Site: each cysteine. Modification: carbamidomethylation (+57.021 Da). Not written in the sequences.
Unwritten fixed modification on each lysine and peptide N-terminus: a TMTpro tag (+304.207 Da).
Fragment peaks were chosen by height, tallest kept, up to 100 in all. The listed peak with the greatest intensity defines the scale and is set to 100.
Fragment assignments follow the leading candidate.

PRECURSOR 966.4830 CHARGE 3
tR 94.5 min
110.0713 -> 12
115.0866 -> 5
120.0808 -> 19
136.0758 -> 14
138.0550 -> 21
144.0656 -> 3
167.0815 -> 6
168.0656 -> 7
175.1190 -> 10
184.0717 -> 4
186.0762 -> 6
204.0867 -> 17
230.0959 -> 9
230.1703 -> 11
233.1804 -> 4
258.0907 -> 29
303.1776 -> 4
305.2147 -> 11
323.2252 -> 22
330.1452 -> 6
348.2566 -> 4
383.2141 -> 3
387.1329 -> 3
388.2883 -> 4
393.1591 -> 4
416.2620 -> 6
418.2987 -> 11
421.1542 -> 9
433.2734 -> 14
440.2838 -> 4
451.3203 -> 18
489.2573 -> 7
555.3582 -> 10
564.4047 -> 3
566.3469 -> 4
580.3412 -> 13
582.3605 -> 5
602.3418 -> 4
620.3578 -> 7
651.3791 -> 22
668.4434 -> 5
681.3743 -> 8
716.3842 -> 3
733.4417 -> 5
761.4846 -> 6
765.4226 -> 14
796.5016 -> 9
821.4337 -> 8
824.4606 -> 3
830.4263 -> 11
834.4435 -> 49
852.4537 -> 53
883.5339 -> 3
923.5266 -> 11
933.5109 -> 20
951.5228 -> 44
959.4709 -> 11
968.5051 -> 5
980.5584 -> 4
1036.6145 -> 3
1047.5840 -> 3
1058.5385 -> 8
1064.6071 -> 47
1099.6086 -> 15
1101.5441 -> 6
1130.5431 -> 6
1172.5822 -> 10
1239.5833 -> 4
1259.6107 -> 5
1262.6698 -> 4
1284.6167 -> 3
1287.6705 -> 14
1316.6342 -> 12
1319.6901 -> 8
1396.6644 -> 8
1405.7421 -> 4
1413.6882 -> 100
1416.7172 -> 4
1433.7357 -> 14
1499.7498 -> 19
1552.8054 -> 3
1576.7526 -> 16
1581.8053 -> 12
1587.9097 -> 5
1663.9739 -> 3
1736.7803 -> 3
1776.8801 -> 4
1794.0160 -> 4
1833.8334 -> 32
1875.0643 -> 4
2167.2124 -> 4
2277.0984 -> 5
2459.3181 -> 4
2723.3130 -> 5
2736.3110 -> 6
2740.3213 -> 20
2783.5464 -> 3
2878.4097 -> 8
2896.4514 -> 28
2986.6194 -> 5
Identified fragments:
175.1190,y1 +R
303.1776,y2 +Q
489.2573,y3 +W
602.3418,y4 +L
716.3842,y5 +N
830.4263,y6 +N
959.4709,y7 +E
1058.5385,y8 +V
1172.5822,y9 +N
1259.6107,y10 +S
1316.6342,y11 +G
1413.6882,y12 +P
1576.7526,y13 +Y
1736.7803,y14 +C
1833.8334,y15 +P
433.2734,b1 +Q
580.3412,b2 +F
651.3791,b3 +A
765.4226,b4 +N
852.4537,b5 +S
951.5228,b6 +V
1064.6071,b7 +L
1581.8053,b11
2723.3130,b21
1396.6644,y12-NH3
834.4435,b5-H2O
933.5109,b6-H2O
1047.5840,b7-NH3
824.4606,a5
923.5266,a6
1036.6145,a7
230.0959,int. PC-CO
258.0907,int. PC
421.1542,int. PCY
120.0808,imm F
136.0758,imm Y
305.2147,tag ion
Peptide call: QFANSVLPCYPGSNVENNLWQR
Match probability: 99%
PTMs: only the fixed ones; Precursor mass error: +0.7 ppm; Intensity explained: 58%; Observed mass: 2896.427 Da

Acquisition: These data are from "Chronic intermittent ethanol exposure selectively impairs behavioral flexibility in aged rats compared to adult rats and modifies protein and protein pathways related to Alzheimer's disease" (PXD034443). Organism of origin: Rattus norvegicus. Conditions of this sample: material: hippocampus; time: young adult (8 weeks old at start); tmt mix: ethanol gavage and water gavage rats; fraction: 9. The proteins underwent trypsin digestion. Mass spectrometer: Q Exactive HF.